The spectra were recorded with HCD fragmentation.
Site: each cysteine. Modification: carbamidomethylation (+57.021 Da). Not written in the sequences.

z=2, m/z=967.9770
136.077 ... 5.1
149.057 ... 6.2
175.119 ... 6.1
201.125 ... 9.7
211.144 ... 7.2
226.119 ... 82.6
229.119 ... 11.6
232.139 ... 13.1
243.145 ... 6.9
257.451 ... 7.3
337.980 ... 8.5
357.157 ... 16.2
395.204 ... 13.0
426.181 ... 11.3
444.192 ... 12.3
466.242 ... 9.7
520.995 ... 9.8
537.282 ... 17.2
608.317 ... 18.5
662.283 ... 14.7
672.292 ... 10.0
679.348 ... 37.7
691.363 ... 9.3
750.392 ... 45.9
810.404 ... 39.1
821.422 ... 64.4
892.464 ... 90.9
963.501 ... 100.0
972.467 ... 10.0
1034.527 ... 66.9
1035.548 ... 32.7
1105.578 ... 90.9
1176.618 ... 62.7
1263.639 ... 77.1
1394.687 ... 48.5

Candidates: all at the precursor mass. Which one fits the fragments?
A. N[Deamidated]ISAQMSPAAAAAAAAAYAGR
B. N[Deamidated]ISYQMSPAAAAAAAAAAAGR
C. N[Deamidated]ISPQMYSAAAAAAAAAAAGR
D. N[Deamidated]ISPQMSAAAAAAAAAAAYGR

Best fit: D

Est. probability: 0.98
Fragment matches:
| m/z | ion |
|---|---|
| 136.077 | immonium Y |
| 175.119 | y1 |
| 201.125 | a2 |
| 226.119 | internal PQ |
| 229.119 | b2 |
| 232.139 | y2 |
| 357.157 | internal PQM |
| 395.204 | y3 |
| 444.192 | internal SPQM |
| 466.242 | y4 |
| 537.282 | y5 |
| 608.317 | y6 |
| 672.292 | b6 |
| 679.348 | y7 |
| 750.392 | y8 |
| 810.404 | y18^2 |
| 821.422 | y9 |
| 892.464 | y10 |
| 963.501 | y11 |
| 1034.527 | y12 |
| 1105.578 | y13 |
| 1176.618 | y14 |
| 1263.639 | y15 |
| 1394.687 | y16 |